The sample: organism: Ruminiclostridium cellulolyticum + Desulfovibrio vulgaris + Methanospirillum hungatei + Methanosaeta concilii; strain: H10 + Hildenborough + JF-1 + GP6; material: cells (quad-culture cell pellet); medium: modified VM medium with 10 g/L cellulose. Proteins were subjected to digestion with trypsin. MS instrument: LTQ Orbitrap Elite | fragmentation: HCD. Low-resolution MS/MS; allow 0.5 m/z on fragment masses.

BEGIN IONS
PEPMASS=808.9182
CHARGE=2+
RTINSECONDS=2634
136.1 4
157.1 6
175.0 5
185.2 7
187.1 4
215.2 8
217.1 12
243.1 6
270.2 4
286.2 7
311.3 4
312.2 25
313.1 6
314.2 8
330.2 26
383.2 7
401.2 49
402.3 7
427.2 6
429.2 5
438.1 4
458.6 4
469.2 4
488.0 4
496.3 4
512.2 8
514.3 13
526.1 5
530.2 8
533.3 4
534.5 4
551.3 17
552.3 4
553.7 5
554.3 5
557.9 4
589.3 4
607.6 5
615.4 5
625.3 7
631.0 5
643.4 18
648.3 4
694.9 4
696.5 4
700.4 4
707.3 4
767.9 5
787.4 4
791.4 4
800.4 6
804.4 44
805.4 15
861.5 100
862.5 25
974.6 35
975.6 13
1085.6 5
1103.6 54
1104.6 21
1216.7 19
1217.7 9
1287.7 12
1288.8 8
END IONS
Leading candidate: DTLAIEIGPGVGSMTR (0.99)
Mods: none | Share of listed intensity explained: 77% | Protein: Ribosomal RNA small subunit methyltransferase A (rsmA, B8I4K5) | Residues: 44-59 | Protein's organism: Ruminiclostridium cellulolyticum | Order taken from the database: D1-T2, G10-V11, G12-T15
Peaks accounted for: 861.5 y(9); 1103.6 y(11); 401.2 b(4); 804.4 y(8); 974.6 y(10); 330.2 b(3); 862.5 y(9) 13C; 312.2 b(3)-H2O; 1104.6 y(11) 13C; 1216.7 y(12); 643.4 b(6); 551.3 y(5); 805.4 y(8) 13C; 975.6 y(10) 13C; 514.3 b(5); 1287.7 y(13); 217.1 b(2); 1217.7 y(12) 13C; 1288.8 y(13) 13C; 383.2 b(4)-H2O; 402.3 b(4) 13C; 625.3 b(6)-H2O; 157.1 y(1)-H2O; 1085.6 y(11)-H2O; 175.0 y(1); 615.4 a(6); 533.3 y(5)-H2O; 787.4 y(8)-NH3; 496.3 b(5)-H2O; 707.3 y(7)